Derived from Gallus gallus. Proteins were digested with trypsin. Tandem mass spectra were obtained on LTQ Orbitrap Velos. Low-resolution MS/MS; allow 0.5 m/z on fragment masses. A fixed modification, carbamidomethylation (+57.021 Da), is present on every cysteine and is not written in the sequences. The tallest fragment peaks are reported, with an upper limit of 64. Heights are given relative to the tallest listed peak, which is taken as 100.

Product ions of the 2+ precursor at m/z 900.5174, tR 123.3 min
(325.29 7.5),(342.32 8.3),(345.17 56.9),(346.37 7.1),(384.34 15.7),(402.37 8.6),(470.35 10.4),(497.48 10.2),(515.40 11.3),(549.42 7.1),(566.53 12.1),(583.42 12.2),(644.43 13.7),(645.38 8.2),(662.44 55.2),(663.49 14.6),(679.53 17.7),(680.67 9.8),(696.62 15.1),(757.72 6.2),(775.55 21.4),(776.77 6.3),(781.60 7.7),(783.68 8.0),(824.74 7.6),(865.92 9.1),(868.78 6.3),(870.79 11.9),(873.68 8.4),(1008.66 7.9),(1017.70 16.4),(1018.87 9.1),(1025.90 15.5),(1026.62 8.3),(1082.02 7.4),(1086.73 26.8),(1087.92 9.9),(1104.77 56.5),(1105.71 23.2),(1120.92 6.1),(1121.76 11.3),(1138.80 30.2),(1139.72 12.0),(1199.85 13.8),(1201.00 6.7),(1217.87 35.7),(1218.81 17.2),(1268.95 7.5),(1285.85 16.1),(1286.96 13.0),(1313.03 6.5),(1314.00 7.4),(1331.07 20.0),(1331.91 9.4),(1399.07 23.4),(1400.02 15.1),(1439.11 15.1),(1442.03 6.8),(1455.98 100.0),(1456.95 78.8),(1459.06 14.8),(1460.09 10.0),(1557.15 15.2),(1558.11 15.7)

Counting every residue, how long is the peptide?
Number of residues: 16.

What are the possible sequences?
NNLQLLSELLFLGTPK (0.99)

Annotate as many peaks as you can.
345.17 = y3+ | 402.37 = y4+ | 515.40 = y5+ | 662.44 = y6+ | 775.55 = y7+ | 1017.70 = y9+ | 1104.77 = y10+ | 1217.87 = y11+ | 1331.07 = y12+ | 1459.06 = y13+ | 342.32 = b3+ | 470.35 = b4+ | 583.42 = b5+ | 696.62 = b6+ | 783.68 = b7+ | 1025.90 = b9+ | 1138.80 = b10+ | 1285.85 = b11+ | 1399.07 = b12+ | 1455.98 = b13+ | 1557.15 = b14+ | 384.34 = y4-H2O+ | 497.48 = y5-H2O+ | 644.43 = y6-H2O+ | 757.72 = y7-H2O+ | 870.79 = y8-H2O+ | 1086.73 = y10-H2O+ | 1199.85 = y11-H2O+ | 1313.03 = y12-H2O+ | 1314.00 = y12-NH3+ | 1442.03 = y13-NH3+ | 325.29 = b3-NH3+ | 566.53 = b5-NH3+ | 679.53 = b6-NH3+ | 1008.66 = b9-NH3+ | 1120.92 = b10-H2O+ | 1121.76 = b10-NH3+ | 1268.95 = b11-NH3+ | 663.49 = y6+ isotope | 680.67 = b6-NH3+ isotope | 1018.87 = y9+ isotope | 1087.92 = y10-H2O+ isotope | 1105.71 = y10+ isotope | 1139.72 = b10+ isotope | 1201.00 = y11-H2O+ isotope | 1218.81 = y11+ isotope | 1286.96 = b11+ isotope | 1331.91 = y12+ isotope | 1400.02 = b12+ isotope | 1456.95 = b13+ isotope | 1460.09 = y13+ isotope | 1558.11 = b14+ isotope

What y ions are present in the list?
y3, y4, y5, y6, y7, y9, y10, y11, y12 and y13.

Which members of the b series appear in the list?
b3, b4, b5, b6, b7, b9, b10, b11, b12, b13 and b14.